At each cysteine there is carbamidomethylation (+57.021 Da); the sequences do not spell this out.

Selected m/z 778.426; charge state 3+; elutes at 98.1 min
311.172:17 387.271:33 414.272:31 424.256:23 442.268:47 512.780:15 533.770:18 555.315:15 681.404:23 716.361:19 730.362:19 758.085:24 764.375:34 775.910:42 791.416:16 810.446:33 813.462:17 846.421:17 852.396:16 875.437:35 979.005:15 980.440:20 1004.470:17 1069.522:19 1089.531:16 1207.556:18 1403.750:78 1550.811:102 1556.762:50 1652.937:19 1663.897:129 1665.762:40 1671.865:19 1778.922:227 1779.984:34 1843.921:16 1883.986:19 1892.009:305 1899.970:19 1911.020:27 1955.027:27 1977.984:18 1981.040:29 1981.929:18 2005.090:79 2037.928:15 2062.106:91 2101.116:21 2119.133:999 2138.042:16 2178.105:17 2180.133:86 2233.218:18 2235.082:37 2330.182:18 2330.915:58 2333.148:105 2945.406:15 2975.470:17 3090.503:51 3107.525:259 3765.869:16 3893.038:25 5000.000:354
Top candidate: TLGGILDIFFFAGPRPEDVIR
Probability correct: 0.40
Also possible: TIGGILDIFFFAGPRPEDVIR (0.40); TIGGILDLFFFAGPRPEDVIR (0.20)
The I/L forms fit the peaks equally well.
Peaks accounted for under the best match: 311.17 (b4-H2O), 387.27 (y3), 414.27 (a5), 424.26 (b5-H2O), 442.27 (b5), 775.91 (y13 2+), 1403.75 (y12), 1550.81 (y13), 1663.90 (y14), 1778.92 (y15), 1892.01 (y16), 2005.09 (y17), 2062.11 (y18), 2101.12 (y19-H2O), 2119.13 (y19)

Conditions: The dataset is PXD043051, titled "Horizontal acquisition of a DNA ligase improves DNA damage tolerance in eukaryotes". This sample is of Adineta vaga origin. The sample: material: whole animal soluble protein extract. Proteolysis was carried out with trypsin. The instrument was timsTOF Pro.